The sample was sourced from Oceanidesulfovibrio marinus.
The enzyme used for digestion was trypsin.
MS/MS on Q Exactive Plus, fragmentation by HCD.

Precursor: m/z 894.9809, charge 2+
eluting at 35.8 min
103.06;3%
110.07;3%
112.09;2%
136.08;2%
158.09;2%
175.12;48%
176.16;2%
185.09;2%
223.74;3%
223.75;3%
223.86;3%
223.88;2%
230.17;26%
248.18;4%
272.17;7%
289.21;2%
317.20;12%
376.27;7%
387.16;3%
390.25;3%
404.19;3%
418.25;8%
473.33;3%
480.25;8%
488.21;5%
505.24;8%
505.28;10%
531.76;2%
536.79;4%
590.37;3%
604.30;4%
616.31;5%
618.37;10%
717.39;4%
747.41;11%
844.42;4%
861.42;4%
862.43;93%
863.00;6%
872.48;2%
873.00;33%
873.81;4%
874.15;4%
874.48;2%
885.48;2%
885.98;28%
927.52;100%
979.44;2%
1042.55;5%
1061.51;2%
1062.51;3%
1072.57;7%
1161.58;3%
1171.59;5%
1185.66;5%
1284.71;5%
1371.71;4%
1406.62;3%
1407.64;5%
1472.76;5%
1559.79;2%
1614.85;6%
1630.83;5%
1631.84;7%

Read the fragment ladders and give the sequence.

The precursor sits at m/z 894.9809 with charge 2+, so the neutral mass is 1787.947 Da.

Stepping through the y ions from the C-terminus, beginning from water plus a proton (19.018):
y1 175.12: +156.10 = R
y3 404.19: +229.07 = a gap, perhaps D + N
y4 505.24: +101.05 = T
y5 604.30: +99.06 = V
y6 717.39: +113.09 = L/I
y8 927.52: +210.13 = a gap, perhaps L/I + P
y9 1042.55: +115.03 = D
y10 1171.59: +129.04 = E
y12 1371.71: +200.12 = a gap, perhaps L/I + S, or T + V
y13 1472.76: +101.05 = T
From the final y ion to the full peptide (MH+): 316.19 = S with the terminal +229.16

Reading from the N-terminal end, the b series starts at a proton (1.007):
b1 317.20: +316.19 = S with the terminal +229.16
b2 418.25: +101.05 = T
b3 505.28: +87.03 = S
b4 618.37: +113.09 = L/I
b5 747.41: +129.04 = E
b6 862.43: +115.02 = D
b8 1072.57: +210.14 = a gap, perhaps L/I + P
b9 1185.66: +113.09 = L/I
b10 1284.71: +99.05 = V
b ion 1614.85: +330.14 = a gap, left open
Step from the final b ion to the whole peptide (MH+ - H2O): 156.09 = R

That gives [TMT6plex]-STSLED[gap 210.14]LVT[gap 229.07]R; these steps do not settle the rest. I and L are not distinguished.

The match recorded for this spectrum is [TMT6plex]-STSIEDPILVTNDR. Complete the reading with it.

Gap 210.14 -> PI (210.137)
Gap 229.07 -> ND (229.070)
The whole peptide comes to 1787.947 Da, against 1787.947 measured.

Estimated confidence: 99%
Peak identities:
  175.12 y1
  404.19 y3
  505.24 y4
  604.30 y5
  717.39 y6
  927.52 y8
  1042.55 y9
  1171.59 y10
  1371.71 y12
  1472.76 y13
  317.20 b1
  418.25 b2
  505.28 b3
  618.37 b4
  747.41 b5
  862.43 b6
  1072.57 b8
  1185.66 b9
  1284.71 b10
  1614.85 b13
  158.09 y1-17
  387.16 y3-17
  488.21 y4-17
  844.42 b6-18
  289.21 a1
  390.25 a2
  590.37 a4
  885.98 parent-18^2
  112.09 Imm-R-17
  230.17 cleaved tag